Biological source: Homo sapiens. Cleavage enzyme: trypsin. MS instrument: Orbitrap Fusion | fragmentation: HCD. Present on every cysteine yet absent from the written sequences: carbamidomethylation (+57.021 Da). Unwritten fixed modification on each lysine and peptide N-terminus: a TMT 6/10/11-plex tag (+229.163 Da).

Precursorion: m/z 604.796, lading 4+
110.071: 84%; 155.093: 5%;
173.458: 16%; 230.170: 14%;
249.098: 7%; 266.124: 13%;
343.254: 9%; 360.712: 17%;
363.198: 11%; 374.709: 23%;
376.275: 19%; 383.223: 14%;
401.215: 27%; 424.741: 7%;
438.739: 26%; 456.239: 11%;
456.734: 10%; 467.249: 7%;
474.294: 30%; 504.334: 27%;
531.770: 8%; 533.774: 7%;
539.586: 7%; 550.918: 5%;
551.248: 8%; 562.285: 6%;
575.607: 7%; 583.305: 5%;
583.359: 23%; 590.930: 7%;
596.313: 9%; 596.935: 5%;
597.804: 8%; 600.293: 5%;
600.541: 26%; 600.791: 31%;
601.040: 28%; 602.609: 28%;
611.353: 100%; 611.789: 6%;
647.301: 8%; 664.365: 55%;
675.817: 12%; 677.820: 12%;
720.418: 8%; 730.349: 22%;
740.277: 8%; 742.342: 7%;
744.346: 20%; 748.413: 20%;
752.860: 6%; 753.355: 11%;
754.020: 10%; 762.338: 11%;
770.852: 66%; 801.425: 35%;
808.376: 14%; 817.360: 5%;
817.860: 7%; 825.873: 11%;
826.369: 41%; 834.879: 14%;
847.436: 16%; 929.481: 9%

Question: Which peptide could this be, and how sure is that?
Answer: LMHHQGECAGHQHCQK (99%)

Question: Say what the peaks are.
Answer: b3 = 611.35, Imm-H = 110.07, y11^2 = 770.85, y3 = 664.37, y12-NH3^2 = 826.37, y4 = 801.43, parent-NH3^4 isotope = 600.79, b2 = 474.29, y13^3 = 602.61, parent-NH3^4 2nd isotope = 601.04, y4^2 = 401.22, y2 = 504.33, b5^2 = 438.74, parent-NH3^4 = 600.54, b4^2 = 374.71, a3 = 583.36, b11^2 = 744.35, b4 = 748.41, y1 = 376.28, whole tag = 230.17, y12^2 = 834.88, b12^2 = 808.38, HQ internal = 266.12, b10^2 = 675.82, y9^2 = 677.82, y11-NH3^2 = 762.34, y12-H2O^2 = 825.87, y5-NH3^2 = 456.73, b1 = 343.25, y5 = 929.48, b7^2 = 531.77, y8^2 = 597.80, a4 = 720.42, b9^2 = 647.30, y6^2 = 533.77, y10^2 = 742.34, b6^2 = 467.25, b8^2 = 611.79, y7^2 = 562.29, parent-H2O^4 = 600.29

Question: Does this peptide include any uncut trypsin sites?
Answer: Missed cleavages: none.

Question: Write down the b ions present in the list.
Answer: b1, b2, b3, b4, b5, b6, b7, b8, b9, b10, b11 and b12.

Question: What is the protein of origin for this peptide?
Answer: F-actin-capping protein subunit alpha-3 (CAPZA3, Q96KX2), residues 43 to 58.

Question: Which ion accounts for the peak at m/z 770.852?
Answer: mz=770.852; ion=y11^2; description=the last 11 residues (GECAGHQHCQK), charge 2+